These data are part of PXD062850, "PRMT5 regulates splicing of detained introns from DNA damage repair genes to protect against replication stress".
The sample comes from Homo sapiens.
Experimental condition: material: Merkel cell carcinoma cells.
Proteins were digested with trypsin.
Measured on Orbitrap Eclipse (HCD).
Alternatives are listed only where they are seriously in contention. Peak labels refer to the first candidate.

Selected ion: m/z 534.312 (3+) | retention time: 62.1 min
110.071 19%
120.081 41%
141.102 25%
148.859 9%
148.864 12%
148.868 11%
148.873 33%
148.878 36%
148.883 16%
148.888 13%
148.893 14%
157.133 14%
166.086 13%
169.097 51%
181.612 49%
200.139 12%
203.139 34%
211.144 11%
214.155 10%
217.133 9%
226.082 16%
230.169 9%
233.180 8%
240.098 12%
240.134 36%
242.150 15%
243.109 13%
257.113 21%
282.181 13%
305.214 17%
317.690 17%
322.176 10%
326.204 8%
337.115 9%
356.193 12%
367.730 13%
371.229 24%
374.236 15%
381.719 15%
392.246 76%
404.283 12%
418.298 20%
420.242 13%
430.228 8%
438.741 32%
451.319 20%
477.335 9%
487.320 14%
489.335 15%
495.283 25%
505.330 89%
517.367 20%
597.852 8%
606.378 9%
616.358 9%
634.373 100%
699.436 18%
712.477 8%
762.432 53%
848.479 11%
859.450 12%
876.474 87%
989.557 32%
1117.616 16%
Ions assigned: 203.14 y2 +AL, 371.23 y4 +PA, 392.25 b1 +(+304.21)-S, 505.33 b2 +L, 634.37 b3 +E, 762.43 b4 +Q, 876.47 b5 +N, 989.56 b6 +I, 1117.62 b7 +Q, 487.32 b2-H2O, 616.36 b3-H2O, 859.45 b5-NH3, 477.34 a2, 606.38 a3, 848.48 a5, 240.13 int PAA, 282.18 int LPA, 356.19 int QNI, 305.21 cleaved tag
Leading candidate: (+304.21)-SLEQNIQLPAAL - 99%
Chemical formula: C65[13C]7H122N16[15N]2O22; Share of listed intensity explained: 46%; Bond coverage: 9 of 11; Protein match: DNA replication licensing factor MCM7 (MCM7, P33993); Protein positions: 500-511; Neutral mass: 1599.914 Da; Cleavage: one end was not made by the enzyme; Order not shown by the fragments: P9-A10, A11-L12